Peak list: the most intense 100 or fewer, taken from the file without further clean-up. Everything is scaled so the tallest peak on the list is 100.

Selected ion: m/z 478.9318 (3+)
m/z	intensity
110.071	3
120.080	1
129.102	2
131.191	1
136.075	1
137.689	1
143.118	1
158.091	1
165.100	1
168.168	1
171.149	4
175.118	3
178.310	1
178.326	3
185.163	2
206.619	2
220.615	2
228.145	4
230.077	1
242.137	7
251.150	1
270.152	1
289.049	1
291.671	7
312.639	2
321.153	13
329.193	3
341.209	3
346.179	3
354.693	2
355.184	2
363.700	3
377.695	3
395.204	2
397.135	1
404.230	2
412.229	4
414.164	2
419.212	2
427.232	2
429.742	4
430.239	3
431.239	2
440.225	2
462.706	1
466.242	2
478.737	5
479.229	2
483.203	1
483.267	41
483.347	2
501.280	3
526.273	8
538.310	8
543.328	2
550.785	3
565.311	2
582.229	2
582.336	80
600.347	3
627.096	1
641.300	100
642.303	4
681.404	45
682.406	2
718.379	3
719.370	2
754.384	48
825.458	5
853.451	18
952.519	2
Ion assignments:
mz,ion
175.118,y1 +R
329.193,y3 +PG
165.100,y3^2+
483.267,y5 +AT(-18.01)
242.137,y5^2+
582.336,y6 +V
291.671,y6^2+
681.404,y7 +V
341.209,y7^2+
228.145,b2 +RA
412.229,b4 +PS
206.619,b4^2+
526.273,b5 +N
641.300,b6 +D
321.153,b6^2+
754.384,b7 +I
377.695,b7^2+
853.451,b8 +V
427.232,b8^2+
952.519,b9 +V
158.091,y1-NH3
466.242,y5-NH3
565.311,y6-NH3
395.204,b4-NH3
312.639,b6-NH3^2+
825.458,a8
230.077,int ND
414.164,int PSND
642.303,b6 isotope
682.406,y7 isotope
Peptide matches:
  RAPSNDIVVAT(-18.01)PGR - probable
Mods: dehydration on T11; Chemical formula: C61H103N21O19; Calculated mass: 1433.7739 Da; Precursor error: -0.2 ppm; Observed mass: 1433.774 Da; Order not fixed by the main ion series: R1-A2, P3-S4, A10-T11, P12-G13

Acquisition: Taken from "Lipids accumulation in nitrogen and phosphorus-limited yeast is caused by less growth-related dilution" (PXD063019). Species listed for the study: Yarrowia lipolytica and Rhodotorula toruloides. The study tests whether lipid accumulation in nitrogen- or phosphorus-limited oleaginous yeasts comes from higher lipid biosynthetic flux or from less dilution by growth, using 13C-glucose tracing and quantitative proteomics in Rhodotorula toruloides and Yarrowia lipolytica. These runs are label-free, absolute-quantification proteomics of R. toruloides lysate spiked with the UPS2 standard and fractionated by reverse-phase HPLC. Conditions of this sample: strain: IFO0880; material: cells; method: label-free data-dependent acquisition, Orbitrap Fusion Lumos. Proteins were proteolysed with trypsin. The fragments were produced by HCD.